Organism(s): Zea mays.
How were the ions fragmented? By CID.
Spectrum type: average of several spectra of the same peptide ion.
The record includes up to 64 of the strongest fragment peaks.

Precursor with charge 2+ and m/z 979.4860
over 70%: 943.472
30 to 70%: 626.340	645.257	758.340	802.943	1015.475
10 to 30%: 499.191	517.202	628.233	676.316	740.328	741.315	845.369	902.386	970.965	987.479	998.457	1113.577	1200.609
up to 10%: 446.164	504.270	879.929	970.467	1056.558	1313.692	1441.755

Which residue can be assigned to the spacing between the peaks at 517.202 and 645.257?
Observed 128.055, residue mass 128.059, matched to glutamine (Q).

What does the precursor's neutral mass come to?
First m/z − 1.00728, then × 2: 1956.957 Da.

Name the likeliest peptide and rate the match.
EANMAQISGLPGIGDVTER, confident

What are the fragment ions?
b(4) 446.164; b(5)-H2O 499.191; y(4) 504.270; b(5) 517.202; b(6)-NH3 628.233; b(6) 645.257; y(6) 676.316; b(7)-H2O 740.328; b(7)-NH3 741.315; b(7) 758.340; b(8) 845.369; b(9) 902.386; y(9) 943.472; prec-H2O++ 970.467; prec-NH3++ 970.965; a(10) 987.479; b(10)-NH3 998.457; b(10) 1015.475; y(10) 1056.558; y(11) 1113.577; y(12) 1200.609; y(13) 1313.692; y(14) 1441.755

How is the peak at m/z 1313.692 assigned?
The ion y(13) accounts for m/z 1313.692: the last 13 residues (ISGLPGIGDVTER), charge 1+.